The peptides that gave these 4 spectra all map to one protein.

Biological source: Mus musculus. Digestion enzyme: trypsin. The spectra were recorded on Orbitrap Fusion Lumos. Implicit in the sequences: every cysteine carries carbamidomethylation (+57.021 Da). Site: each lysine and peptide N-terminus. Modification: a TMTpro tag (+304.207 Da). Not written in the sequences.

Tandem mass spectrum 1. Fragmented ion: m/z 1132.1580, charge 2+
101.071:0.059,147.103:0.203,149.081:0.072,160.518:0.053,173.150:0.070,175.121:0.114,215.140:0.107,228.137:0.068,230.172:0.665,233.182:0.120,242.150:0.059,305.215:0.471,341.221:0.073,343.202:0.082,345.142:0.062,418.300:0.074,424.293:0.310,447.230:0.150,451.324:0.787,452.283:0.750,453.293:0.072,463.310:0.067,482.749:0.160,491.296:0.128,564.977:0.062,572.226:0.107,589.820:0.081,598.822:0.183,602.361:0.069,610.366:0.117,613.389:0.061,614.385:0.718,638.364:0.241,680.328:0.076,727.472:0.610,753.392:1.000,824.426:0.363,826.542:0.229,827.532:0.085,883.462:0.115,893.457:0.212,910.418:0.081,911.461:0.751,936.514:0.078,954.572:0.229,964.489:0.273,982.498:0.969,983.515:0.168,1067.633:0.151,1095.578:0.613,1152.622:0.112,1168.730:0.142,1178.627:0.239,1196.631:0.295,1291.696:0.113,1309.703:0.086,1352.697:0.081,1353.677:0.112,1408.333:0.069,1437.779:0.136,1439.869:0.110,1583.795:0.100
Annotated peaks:
y1 +K: 451.324
y2 +Y: 614.385
y3 +L: 727.472
y4 +V: 826.542
y7 +TLQ: 1168.730
y10 +SAI: 1439.869
b1 +F: 452.283
b2 +W: 638.364
b3 +D: 753.392
b4 +A: 824.426
b5 +S: 911.461
b6 +A: 982.498
b7 +I: 1095.578
b8 +T: 1196.631
b9 +L: 1309.703
b10 +Q: 1437.779
b5-H2O: 893.457
b6-H2O: 964.489
b8-H2O: 1178.627
b9-H2O: 1291.696
a1: 424.293
a2: 610.366
a5: 883.462
int. IT: 215.140
int. QV: 228.137
int. LQ: 242.150
int. LQV: 341.221
int. DASA: 345.142
imm(Q): 101.071
tag ion: 305.215
Peptide matches:
  FWDASAITLQVLYK [confident]

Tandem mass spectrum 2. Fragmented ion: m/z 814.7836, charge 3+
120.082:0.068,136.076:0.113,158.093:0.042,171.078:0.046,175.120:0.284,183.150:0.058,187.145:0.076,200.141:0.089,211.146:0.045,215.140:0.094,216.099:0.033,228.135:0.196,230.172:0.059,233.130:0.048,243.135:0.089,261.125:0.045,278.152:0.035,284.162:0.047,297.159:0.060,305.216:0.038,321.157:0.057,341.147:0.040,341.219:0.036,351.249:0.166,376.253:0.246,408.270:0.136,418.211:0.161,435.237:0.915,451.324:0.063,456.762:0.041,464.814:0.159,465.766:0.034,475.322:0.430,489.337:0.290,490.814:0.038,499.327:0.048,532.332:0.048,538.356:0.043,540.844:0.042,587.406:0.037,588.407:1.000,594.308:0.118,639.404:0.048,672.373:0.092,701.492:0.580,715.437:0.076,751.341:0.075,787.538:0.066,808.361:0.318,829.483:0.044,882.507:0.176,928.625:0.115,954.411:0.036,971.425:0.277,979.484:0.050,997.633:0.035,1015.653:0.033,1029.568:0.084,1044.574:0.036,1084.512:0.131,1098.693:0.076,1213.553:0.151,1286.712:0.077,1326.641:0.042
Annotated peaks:
y1 +R: 175.120
y3 +PY: 435.237
y6 +SND: 751.341
y7 +G: 808.361
y8 +Y: 971.425
y9 +L: 1084.512
y10 +E: 1213.553
y11 +I: 1326.641
b1 +A: 376.253
b2 +V: 475.322
b3 +L: 588.407
b4 +L: 701.492
b6 +NL: 928.625
b7 +S: 1015.653
y1-NH3: 158.093
y2-NH3: 321.157
y3-NH3: 418.211
b7-H2O: 997.633
b8-H2O: 1098.693
int. TI-CO: 187.145
int. LN-CO: 200.141
int. TI: 215.140
int. LN: 228.135
int. PY-CO: 233.130
int. IE: 243.135
int. PY: 261.125
int. LLN: 341.219
imm(Y): 136.076
tag ion: 305.216
Peptide matches:
  AVLLNLSTIELYGSNDPYR [confident]

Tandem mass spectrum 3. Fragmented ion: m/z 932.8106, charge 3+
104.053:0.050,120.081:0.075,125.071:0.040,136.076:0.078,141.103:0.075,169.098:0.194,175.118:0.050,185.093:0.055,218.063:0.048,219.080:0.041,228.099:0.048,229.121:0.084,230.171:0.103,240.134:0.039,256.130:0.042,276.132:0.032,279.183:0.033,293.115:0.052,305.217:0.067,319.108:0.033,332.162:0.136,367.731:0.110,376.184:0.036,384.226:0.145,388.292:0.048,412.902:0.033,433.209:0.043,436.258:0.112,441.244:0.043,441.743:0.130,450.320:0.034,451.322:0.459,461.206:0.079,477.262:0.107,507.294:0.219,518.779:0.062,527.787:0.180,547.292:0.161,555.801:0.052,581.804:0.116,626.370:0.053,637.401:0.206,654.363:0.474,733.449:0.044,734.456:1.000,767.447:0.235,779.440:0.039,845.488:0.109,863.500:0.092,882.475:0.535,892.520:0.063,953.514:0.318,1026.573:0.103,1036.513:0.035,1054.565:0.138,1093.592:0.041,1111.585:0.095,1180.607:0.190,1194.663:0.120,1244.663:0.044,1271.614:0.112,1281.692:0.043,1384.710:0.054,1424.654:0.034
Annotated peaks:
y1 +K: 451.322
y2 +W: 637.401
y3 +P: 734.456
y3(2+): 367.731
y4 +E: 863.500
y5 +Y: 1026.573
y7 +PA: 1194.663
y8 +S: 1281.692
b1 +M: 436.258
b2 +A: 507.294
b3 +F: 654.363
b4 +L: 767.447
b5 +D: 882.475
b6 +A: 953.514
b7 +T: 1054.565
b8 +G: 1111.585
b9 +C: 1271.614
b10 +L: 1384.710
y4-H2O: 845.488
a3: 626.370
int. PA-CO: 141.103
int. PA: 169.098
int. SP: 185.093
int. MS: 219.080
int. LD: 229.121
int. SPA: 256.130
int. YE: 293.115
int. TGC: 319.108
int. PAY: 332.162
int. PAYE: 461.206
imm(M): 104.053
imm(F): 120.081
imm(Y): 136.076
tag ion: 305.217
Peptide matches:
  MAFLDATGCLMSPAYEPWK [confident]

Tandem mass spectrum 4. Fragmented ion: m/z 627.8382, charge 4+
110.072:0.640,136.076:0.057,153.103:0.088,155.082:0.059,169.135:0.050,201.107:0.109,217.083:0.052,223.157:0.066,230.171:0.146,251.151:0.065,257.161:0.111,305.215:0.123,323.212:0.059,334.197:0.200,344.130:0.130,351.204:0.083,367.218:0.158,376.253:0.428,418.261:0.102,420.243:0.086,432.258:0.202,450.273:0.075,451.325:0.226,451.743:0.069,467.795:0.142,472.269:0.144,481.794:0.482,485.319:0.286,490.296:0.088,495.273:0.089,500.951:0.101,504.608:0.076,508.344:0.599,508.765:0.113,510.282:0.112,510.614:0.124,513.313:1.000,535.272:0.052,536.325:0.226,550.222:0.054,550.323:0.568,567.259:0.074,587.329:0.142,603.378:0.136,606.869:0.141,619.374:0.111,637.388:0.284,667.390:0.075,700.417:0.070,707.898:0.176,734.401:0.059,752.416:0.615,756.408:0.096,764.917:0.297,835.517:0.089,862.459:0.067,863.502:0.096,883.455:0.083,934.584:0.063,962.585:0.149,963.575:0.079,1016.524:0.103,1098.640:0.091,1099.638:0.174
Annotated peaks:
y1 +K: 451.325
y2 +G: 508.344
y3 +E: 637.388
y4 +D: 752.416
y5 +M: 883.455
b1 +A: 376.253
b2 +H: 513.313
b2(2+): 257.161
b4 +PG: 667.390
b4(2+): 334.197
b6 +PV: 863.502
b6(2+): 432.258
b7 +V: 962.585
b7(2+): 481.794
b8 +H: 1099.638
b8(2+): 550.323
b8(3+): 367.218
b9(2+) +I: 606.869
b11(2+) +SD: 707.898
b11(3+): 472.269
b12(2+) +N: 764.917
b12(3+): 510.282
y3-H2O: 619.374
y4-H2O: 734.401
b12-NH3(2+): 756.408
a2: 485.319
a6: 835.517
a7: 934.584
int. PG: 155.082
int. HI-CO: 223.157
int. HI: 251.151
int. PMD: 344.130
int. PGPV: 351.204
int. PGPVV: 450.273
imm(H): 110.072
tag ion: 305.215
b12(3+) iso1: 510.614
Peptide matches:
  AHPGPVVHISDNPMDEGK [confident]

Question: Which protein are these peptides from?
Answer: Syntaxin-binding protein 5 (Stxbp5, Q8K400).

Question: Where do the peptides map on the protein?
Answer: AHPGPVVHISDNPMDEGK (194-211), FWDASAITLQVLYK (463-476), AVLLNLSTIELYGSNDPYR (662-680), MAFLDATGCLMSPAYEPWK (862-880).

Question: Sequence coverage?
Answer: Sequence coverage is 6% (70 of 1152 residues).